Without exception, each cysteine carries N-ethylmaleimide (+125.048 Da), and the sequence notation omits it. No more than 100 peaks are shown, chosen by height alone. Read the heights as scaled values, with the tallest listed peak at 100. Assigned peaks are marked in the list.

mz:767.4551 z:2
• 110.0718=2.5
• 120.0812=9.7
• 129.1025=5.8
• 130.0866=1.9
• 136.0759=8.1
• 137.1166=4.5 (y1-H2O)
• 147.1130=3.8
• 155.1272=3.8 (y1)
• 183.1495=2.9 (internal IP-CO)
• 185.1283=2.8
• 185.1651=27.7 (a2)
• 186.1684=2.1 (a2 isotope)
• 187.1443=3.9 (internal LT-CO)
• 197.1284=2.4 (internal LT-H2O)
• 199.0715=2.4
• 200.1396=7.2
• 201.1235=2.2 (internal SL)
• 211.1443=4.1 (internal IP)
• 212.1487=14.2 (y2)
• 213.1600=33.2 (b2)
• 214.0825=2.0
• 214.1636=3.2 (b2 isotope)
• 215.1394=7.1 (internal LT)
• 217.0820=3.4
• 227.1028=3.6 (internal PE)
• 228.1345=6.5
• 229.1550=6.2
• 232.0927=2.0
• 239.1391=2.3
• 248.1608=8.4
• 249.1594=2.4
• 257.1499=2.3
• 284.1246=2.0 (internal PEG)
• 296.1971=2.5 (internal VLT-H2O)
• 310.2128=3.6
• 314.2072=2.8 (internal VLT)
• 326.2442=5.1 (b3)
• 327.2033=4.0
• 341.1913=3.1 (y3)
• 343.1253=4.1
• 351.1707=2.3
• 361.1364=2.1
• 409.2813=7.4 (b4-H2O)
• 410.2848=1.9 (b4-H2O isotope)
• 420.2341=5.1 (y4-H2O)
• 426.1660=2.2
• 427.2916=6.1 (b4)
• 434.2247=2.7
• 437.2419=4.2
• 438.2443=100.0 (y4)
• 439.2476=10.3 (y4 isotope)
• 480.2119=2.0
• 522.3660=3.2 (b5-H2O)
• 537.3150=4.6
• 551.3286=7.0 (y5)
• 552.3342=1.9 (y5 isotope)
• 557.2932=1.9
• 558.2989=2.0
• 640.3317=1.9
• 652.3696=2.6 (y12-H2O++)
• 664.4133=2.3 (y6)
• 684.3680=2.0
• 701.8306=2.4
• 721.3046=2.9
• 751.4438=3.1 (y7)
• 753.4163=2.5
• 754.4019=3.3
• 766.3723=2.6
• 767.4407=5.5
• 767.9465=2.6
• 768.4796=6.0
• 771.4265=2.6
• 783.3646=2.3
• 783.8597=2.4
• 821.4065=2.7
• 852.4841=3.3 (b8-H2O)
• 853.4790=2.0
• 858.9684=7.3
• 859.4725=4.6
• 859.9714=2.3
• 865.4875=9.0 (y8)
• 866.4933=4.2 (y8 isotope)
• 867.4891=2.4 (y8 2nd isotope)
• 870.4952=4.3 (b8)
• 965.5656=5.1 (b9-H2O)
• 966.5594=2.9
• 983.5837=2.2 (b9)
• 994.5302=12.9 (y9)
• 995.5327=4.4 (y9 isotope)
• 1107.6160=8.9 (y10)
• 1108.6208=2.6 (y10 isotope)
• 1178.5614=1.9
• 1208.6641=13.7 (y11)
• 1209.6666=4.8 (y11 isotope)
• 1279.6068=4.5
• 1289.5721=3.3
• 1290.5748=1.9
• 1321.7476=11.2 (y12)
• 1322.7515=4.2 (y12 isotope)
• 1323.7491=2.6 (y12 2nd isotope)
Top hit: IVLTLENSLIPEGK(+8.01)
Probability correct: 99%
Also possible: none
PTMs: a heavy SILAC label on K14; Precursor mass error: +3.3 ppm; Matched intensity: 67%; Precursor neutral mass: 1532.896 Da; Stretches of unproven order: I1-V2

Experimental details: In terms of species, the sample is from Drosophila melanogaster. Recorded for this sample: strain: S2R+; material: cells; silac mix: Hakai knockdown (heavy) vs lacZ control knockdown (light), forward. The peptides result from digestion with trypsin. The spectra come from Q Exactive Plus, and fragmentation was by HCD.